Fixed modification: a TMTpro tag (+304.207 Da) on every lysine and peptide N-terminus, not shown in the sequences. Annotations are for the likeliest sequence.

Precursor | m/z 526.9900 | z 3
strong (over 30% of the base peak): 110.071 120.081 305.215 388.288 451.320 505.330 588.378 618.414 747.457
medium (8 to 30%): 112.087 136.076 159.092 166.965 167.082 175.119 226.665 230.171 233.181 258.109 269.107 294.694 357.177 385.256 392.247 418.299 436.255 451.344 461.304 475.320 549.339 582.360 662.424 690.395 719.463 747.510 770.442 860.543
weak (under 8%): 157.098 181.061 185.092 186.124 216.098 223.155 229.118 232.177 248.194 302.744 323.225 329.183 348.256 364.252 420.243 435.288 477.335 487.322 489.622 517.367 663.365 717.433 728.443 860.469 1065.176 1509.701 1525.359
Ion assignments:
* 451.320 = y1 +K
* 588.378 = y2 +H
* 294.694 = y2^2+
* 392.247 = b1 +S
* 505.330 = b2 +I
* 618.414 = b3 +L
* 747.457 = b4 +E
* 860.543 = b5 +I
* 487.322 = b2-H2O
* 364.252 = a1
* 477.335 = a2
* 719.463 = a4
* 269.107 = internal-MH
* 110.071 = immonium H
* 305.215 = cleaved tag
Candidate: SILEIMHK (0.99)
Modified residues: only the fixed ones
Elemental formula: C59[13C]14H125N13[15N]4O18S
Theoretical neutral mass: 1577.9460 Da
Mass error: +1.4 ppm
Intensity explained: 53%
Cleavages seen: 7 of 7
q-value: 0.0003
Source protein: Insulin-like growth factor 2 mRNA-binding protein 3 (IGF2BP3, O00425)
Species: Homo sapiens
Order taken from the database: none

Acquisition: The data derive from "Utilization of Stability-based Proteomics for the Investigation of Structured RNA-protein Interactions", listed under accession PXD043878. The material is from Homo sapiens. The sample: strain: LNCaP; material: nuclear lysate. The peptides come from proteins digested with trypsin. The fragmentation method was HCD, and the measurements were made on Orbitrap Exploris 480.